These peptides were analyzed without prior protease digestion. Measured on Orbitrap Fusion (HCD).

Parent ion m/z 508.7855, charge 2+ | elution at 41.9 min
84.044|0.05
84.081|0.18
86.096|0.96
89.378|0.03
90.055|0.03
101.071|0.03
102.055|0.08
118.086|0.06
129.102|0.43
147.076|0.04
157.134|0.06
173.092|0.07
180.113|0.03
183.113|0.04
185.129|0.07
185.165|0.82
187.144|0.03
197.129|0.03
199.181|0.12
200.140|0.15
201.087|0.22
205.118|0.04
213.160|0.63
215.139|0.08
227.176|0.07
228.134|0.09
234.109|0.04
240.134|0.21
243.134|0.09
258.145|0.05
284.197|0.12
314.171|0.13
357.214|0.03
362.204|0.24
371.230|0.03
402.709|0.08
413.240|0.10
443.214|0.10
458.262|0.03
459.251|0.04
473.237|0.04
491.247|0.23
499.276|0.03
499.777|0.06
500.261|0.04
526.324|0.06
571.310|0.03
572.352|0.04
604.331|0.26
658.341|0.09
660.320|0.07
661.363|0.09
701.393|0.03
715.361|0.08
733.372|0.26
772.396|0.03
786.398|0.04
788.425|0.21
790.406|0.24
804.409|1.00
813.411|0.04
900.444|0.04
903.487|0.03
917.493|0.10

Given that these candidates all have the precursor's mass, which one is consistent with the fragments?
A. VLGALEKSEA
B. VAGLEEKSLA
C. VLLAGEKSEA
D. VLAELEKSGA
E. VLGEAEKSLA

D, which is VLAELEKSGA.

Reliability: high, 99%
Labelled peaks: 804.409 -> y8; 86.096 -> imm. L/I; 185.165 -> a2; 213.160 -> b2; 604.331 -> y6; 733.372 -> y7; 362.204 -> y4; 491.247 -> y5; 201.087 -> internal AE; 240.134 -> internal EK-H2O; 84.081 -> imm. K-NH3; 314.171 -> internal LAE; 284.197 -> b3; 413.240 -> b4; 917.493 -> y9; 443.214 -> internal AELE; 243.134 -> internal EL; 715.361 -> y7-H2O; 215.139 -> internal EL-CO; 402.709 -> y8(2+); 102.055 -> imm. E; 173.092 -> internal AE-CO; 185.129 -> internal LA; 499.777 -> prec-H2O(2+); 157.134 -> internal LA-CO; 526.324 -> b5; 84.044 -> imm. E-H2O; 258.145 -> internal EK; 459.251 -> y9(2+); 147.076 -> y2; 786.398 -> y8-H2O; 234.109 -> y3; 473.237 -> y5-H2O; 458.262 -> internal LEKS; 90.055 -> y1; 371.230 -> internal LEK